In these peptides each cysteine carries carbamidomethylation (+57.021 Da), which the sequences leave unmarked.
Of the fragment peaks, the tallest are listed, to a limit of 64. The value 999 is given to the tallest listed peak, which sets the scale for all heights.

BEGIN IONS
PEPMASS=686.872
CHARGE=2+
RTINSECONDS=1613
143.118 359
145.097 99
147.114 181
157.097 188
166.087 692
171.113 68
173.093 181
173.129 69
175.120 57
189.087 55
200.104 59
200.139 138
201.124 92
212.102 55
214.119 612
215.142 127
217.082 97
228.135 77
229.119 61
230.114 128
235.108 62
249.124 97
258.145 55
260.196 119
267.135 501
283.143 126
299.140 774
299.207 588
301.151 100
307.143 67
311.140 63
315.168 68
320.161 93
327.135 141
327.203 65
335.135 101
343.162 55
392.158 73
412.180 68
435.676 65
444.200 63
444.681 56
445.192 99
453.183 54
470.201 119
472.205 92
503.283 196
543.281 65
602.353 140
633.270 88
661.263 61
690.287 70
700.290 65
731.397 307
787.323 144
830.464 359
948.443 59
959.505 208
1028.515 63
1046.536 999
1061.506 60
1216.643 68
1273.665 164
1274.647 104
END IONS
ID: VGGISEVEVNEIK
Reliability: firm, 99%
Calculated monoisotopic mass: 1371.7246 Da | Bond coverage: 11 of 12 | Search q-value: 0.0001 | Observed mass: 1371.729 Da
Peaks accounted for: 147.114 -> y1, 157.097 -> b2, 214.119 -> b3, 228.135 -> int. GGI, 258.145 -> int. GIS, 260.196 -> y2, 299.207 -> a4, 315.168 -> int. GGIS, 327.203 -> b4, 343.162 -> int. EVN, 445.192 -> int. SEVE, 472.205 -> int. EVNE, 503.283 -> y4, 543.281 -> b6, 602.353 -> y5, 731.397 -> y6, 830.464 -> y7, 959.505 -> y8, 1046.536 -> y9, 1216.643 -> y11, 1273.665 -> y12

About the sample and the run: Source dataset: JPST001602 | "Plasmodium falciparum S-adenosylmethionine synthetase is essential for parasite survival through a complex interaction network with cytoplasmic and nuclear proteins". Sample details: organism: Plasmodium falciparum; strain: NF54; extract: streptavidin pull-down of biotinylated proteins; method: nanoLC-MS/MS Orbitrap Exploris 480 DDA positive mode. The sample was digested using trypsin. These are HCD spectra.